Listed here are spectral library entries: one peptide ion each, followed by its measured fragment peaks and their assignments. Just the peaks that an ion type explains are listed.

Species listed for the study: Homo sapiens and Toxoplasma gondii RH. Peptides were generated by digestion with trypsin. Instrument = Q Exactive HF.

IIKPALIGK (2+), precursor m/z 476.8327
	(129.103, 15.6) "y1-H2O"
	(130.087, 2.6) "y1-NH3"
	(147.113, 3.7) "y1"
	(169.098, 3.9) "internal PA"
	(186.124, 1.3) "y2-H2O"
	(199.181, 11.6) "a2"
	(204.135, 5.1) "y2"
	(227.176, 1.4) "b2"
	(242.186, 2.7) "internal IK"
	(282.182, 17.5) "internal PAL"
	(297.192, 1.4) "internal KPA"
	(299.700, 1.6) "y6 2+"
	(317.218, 9.1) "y3"
	(355.234, 1.9) "y7-NH3 2+"
	(363.747, 5.2) "y7 2+"
	(395.267, 12.1) "b8-NH3 2+"
	(410.277, 7.1) "internal IKPA"
	(430.305, 8.0) "y4"
	(452.285, 3.1) "internal PALIG"
	(495.367, 5.1) "a5"
	(501.339, 3.5) "y5"
	(523.360, 15.8) "b5"
	(598.393, 100.0) "y6"
	(636.446, 4.8) "b6"
	(726.488, 68.6) "y7"
	(839.569, 13.9) "y8"
Certainty: secure